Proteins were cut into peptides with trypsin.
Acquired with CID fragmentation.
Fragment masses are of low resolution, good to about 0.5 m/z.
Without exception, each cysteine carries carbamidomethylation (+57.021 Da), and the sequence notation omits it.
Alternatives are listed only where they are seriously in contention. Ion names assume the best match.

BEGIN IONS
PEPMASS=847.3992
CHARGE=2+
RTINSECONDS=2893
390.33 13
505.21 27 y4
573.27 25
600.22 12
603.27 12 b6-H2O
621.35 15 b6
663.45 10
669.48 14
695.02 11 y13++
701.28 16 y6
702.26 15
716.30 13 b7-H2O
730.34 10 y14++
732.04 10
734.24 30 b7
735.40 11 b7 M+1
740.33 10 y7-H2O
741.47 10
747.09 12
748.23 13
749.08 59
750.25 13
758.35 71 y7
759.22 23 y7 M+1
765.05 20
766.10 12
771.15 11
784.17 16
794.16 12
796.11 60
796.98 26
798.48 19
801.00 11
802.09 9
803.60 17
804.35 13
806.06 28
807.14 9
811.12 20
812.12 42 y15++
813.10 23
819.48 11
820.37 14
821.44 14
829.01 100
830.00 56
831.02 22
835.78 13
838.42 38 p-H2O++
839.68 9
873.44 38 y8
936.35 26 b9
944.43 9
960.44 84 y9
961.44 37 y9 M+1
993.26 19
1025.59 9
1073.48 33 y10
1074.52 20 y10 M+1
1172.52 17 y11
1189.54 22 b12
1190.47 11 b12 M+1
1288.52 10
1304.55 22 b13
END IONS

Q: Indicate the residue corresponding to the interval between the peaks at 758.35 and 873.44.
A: The spacing of 115.09 matches aspartate (D), whose residue mass is 115.03.

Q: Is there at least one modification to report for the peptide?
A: No, none.

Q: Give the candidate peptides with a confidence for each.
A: AYATDVLSDGPVDNEK
Probability: 0.99

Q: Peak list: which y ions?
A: y4, y6, y7, y8, y9, y10, y11, y13, y14 and y15.

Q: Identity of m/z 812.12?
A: mz=812.12; ion=y15++; description=the last 15 residues (YATDVLSDGPVDNEK), charge 2+